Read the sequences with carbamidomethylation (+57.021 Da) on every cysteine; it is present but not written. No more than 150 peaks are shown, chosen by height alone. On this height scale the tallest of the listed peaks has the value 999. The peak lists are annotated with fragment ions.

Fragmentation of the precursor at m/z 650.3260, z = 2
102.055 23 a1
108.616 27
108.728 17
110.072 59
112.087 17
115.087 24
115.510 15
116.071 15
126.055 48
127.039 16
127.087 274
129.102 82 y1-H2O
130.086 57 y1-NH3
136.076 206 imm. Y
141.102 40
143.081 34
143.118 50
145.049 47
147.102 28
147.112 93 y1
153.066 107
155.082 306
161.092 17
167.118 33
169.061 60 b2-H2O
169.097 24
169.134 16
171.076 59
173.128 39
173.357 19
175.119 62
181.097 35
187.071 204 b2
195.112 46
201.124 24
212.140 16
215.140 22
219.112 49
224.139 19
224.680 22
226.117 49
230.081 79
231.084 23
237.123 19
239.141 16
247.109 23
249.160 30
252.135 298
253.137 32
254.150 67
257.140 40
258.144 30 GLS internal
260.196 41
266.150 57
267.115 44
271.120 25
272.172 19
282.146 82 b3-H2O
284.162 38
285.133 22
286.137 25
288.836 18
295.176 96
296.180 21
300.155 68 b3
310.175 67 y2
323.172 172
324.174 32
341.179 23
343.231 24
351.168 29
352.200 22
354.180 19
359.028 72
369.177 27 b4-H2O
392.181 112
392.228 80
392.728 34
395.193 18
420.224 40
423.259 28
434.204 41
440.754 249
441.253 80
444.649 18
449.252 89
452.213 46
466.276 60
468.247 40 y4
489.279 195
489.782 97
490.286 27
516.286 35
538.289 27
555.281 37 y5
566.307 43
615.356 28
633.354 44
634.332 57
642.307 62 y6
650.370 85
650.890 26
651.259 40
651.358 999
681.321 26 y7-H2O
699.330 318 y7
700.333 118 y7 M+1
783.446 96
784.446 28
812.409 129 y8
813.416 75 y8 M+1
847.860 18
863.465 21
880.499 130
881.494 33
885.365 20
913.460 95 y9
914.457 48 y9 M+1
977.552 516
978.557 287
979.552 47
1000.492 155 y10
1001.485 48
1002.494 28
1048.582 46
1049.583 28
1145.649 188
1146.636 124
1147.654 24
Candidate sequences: {"EGLSTLGSSGTYK": 0.99}
Modified residues: none
Formula: C55H90N14O22
Calculated mass: 1298.6354 Da
Precursor mass error: +1.6 ppm
Explained intensity: 22%
Bond coverage: 10 of 12
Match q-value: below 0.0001
From protein: Uncharacterized protein (CHLRE_12g555378v5, A0A2K3D742)
Position in protein: 716-728
Likely interfering peptide: GPPAPPPAVAAAQR (2+), giving 155.082 -> b2 | 175.119 -> y1 | 252.135 -> b3 | 323.172 -> b4 | 420.224 -> b5 | 516.286 -> y5 | 615.356 -> y6 | 783.446 -> y8 | 880.499 -> y9 | 977.552 -> y10 | 1048.582 -> y11

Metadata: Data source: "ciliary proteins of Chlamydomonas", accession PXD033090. The biological material was derived from Chlamydomonas reinhardtii. Sample details: strain: 21gr (CC-1690, mt+); genotype: wild type; material: cilia. The protease here was trypsin. MS2 spectra: HCD, acquired on Q Exactive HF.